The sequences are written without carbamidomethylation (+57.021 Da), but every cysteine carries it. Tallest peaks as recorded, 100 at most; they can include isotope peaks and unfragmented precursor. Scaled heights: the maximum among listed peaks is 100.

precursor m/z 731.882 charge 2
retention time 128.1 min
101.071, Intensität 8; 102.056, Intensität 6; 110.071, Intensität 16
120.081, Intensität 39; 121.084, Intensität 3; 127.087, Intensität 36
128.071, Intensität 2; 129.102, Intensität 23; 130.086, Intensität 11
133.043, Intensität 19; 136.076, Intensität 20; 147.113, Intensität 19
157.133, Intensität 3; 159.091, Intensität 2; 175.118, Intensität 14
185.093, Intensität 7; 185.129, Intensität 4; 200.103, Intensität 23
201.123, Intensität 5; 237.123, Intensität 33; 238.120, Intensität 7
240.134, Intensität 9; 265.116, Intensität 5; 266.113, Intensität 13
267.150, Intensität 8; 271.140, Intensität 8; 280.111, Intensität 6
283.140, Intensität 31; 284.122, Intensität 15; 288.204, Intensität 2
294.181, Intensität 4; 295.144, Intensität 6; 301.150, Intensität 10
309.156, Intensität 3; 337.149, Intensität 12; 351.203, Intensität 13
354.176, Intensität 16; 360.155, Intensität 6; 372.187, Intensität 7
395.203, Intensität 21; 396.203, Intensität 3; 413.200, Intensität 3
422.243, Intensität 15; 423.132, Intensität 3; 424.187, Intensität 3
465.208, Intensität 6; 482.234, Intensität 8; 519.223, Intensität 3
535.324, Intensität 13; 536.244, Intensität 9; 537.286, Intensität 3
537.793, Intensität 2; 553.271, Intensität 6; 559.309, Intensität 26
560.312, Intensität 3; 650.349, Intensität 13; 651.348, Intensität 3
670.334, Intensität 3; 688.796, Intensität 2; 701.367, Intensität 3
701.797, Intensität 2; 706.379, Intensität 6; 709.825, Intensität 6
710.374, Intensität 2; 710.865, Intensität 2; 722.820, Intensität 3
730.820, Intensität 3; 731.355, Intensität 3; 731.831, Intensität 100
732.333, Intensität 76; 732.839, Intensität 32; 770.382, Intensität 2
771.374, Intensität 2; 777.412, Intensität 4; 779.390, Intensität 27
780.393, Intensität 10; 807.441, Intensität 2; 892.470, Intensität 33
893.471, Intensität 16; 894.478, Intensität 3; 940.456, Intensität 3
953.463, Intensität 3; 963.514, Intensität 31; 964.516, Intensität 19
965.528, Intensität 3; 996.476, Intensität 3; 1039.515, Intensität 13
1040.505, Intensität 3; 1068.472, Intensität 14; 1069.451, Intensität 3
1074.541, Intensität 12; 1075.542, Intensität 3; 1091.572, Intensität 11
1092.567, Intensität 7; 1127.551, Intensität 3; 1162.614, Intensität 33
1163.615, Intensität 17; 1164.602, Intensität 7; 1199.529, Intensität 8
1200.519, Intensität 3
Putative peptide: (carb)-EKAQALEDLAGFK, 0.99
Chemical formula: C64H103N17O22 | Calculated mass: 1461.7464 Da | Bond coverage: 11 of 12 | Organism: Homo sapiens | Order not shown by the fragments: E1-K2
Identified fragments: 101.07 [imm Q], 102.06 [imm E], 120.08 [imm F], 121.08 [imm F+i], 129.10 [y1-H2O], 130.09 [y1-NH3], 147.11 [y1], 157.13 [int(AL-CO)], 185.13 [int(AL)], 200.10 [int(AQ)], 271.14 [int(AQA)], 283.14 [b2-H2O], 284.12 [b2-NH3], 294.18 [y2], 301.15 [b2], 351.20 [y3], 354.18 [b3-H2O], 372.19 [b3], 422.24 [y4], 482.23 [b4-H2O], 535.32 [y5], 537.29 [y10-H2O^2], 537.79 [y10-H2O^2+i], 553.27 [b5-H2O], 650.35 [y6], 651.35 [y6+i], 779.39 [y7], 780.39 [y7+i], 892.47 [y8], 893.47 [y8+i], 894.48 [y8+2i], 963.51 [y9], 964.52 [y9+i], 1074.54 [y10-NH3], 1075.54 [y10-NH3+i], 1091.57 [y10], 1092.57 [y10+i], 1162.61 [y11], 1163.62 [y11+i]

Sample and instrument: Organism of origin: Homo sapiens. Sample conditions: strain: LoVo. The proteins underwent trypsin digestion. Fragmentation was done with HCD.